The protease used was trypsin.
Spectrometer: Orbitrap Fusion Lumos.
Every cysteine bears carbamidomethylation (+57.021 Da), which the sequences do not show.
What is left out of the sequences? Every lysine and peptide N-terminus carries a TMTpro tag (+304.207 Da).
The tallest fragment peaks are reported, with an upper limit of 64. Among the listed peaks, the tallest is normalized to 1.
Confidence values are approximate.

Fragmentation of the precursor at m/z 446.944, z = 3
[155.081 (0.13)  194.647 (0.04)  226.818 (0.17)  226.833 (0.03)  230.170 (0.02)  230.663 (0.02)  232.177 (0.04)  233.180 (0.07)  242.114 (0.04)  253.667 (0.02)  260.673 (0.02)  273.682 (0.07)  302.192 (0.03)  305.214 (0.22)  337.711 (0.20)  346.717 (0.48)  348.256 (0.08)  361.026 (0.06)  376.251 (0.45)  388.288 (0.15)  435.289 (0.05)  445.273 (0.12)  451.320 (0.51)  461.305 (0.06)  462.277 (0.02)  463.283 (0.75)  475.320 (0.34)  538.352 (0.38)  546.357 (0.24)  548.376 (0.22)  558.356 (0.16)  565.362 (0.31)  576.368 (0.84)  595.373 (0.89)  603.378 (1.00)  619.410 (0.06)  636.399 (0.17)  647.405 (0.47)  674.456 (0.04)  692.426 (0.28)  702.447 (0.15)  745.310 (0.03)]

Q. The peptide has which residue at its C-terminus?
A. Lysine, written K.

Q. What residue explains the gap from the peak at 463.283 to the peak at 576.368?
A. That is a gap of 113.085, so it matches leucine or isoleucine (L/I) (residue mass 113.084).

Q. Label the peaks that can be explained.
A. 595.373 -> y3, 576.368 -> b3, 463.283 -> b2, 451.320 -> y1, 346.717 -> y4(2+), 647.405 -> b4, 376.251 -> b1, 538.352 -> y2, 692.426 -> y4, 305.214 -> whole tag, 548.376 -> a3, 337.711 -> y4-H2O(2+), 558.356 -> b3-H2O, 155.081 -> PG internal, 445.273 -> b2-H2O, 348.256 -> a1, 619.410 -> a4, 435.289 -> a2, 242.114 -> PGS internal, 260.673 -> y2-H2O(2+)

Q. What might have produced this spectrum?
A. ASLAPGSK
Reliability: 99%